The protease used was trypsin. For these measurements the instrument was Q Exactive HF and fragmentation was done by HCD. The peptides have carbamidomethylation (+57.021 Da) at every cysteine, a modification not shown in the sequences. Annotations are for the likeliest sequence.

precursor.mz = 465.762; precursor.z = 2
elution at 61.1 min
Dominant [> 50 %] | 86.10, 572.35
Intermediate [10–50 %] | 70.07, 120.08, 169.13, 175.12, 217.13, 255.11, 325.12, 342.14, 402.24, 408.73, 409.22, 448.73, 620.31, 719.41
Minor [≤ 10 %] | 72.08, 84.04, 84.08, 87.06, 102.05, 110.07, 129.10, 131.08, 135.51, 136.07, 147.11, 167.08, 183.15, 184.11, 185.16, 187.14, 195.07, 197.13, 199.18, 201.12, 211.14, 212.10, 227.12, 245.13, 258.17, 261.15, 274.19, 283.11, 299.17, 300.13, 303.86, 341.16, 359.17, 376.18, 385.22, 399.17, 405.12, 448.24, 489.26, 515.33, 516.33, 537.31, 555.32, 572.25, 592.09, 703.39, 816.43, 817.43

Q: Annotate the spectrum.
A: 572.35 y5, 86.10 Imm-L/I, 70.07 Imm-P, 719.41 y6, 120.08 Imm-F, 402.24 y3, 217.13 internal PF-CO, 175.12 y1, 342.14 b3-NH3, 515.33 y4, 72.08 Imm-V, 274.19 y2, 184.11 a2, 195.07 b2-NH3, 359.17 b3, 87.06 a1, 212.10 b2, 245.13 internal PF, 555.32 y5-NH3, 341.16 b3-H2O, 258.17 y4(2+), 399.17 b4-NH3, 385.22 y3-NH3, 299.17 internal GIQ, 84.04 Imm-Q-NH3

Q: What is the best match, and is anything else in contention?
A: NPFGIQVR
P(correct): 99%
Also possible: none in contention

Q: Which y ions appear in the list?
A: y1, y2, y3, y4, y5 and y6.

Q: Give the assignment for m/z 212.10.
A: The signal at m/z 212.10 is annotated b2: the first 2 residues (NP), charge 1+.

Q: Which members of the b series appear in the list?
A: b2 and b3.